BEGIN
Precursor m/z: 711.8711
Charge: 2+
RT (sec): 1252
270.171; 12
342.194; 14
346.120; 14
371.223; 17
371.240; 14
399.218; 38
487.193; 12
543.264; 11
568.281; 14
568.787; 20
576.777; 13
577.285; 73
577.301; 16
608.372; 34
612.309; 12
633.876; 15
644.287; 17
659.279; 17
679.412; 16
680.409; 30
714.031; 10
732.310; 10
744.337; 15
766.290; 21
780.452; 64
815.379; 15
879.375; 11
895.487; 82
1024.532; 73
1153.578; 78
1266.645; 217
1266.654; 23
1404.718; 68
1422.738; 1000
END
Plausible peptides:
1. GVIEEDTAYGIKK	0.99
Molecular formula: C63H103N15O22
Calculated mass: 1421.7402 Da
Mass error: -8.8 ppm
Bond coverage: 7 of 12
Measured neutral mass: 1421.728 Da
Residues whose order the peaks leave open: G1-V2, Y9-K13
Peak labels:
| m/z | ion |
|---|---|
| 608.372 | y5 |
| 679.412 | y6 |
| 780.452 | y7 |
| 895.487 | y8 |
| 1024.532 | y9 |
| 1153.578 | y10 |
| 577.285 | y10++ |
| 1266.654 | y11 |
| 399.218 | b4 |
| 744.337 | b7 |
| 815.379 | b8 |
| 568.281 | y10-H2O++ |
| 568.787 | y10-NH3++ |
| 1422.738 | parent |

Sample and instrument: Cleaved with trypsin.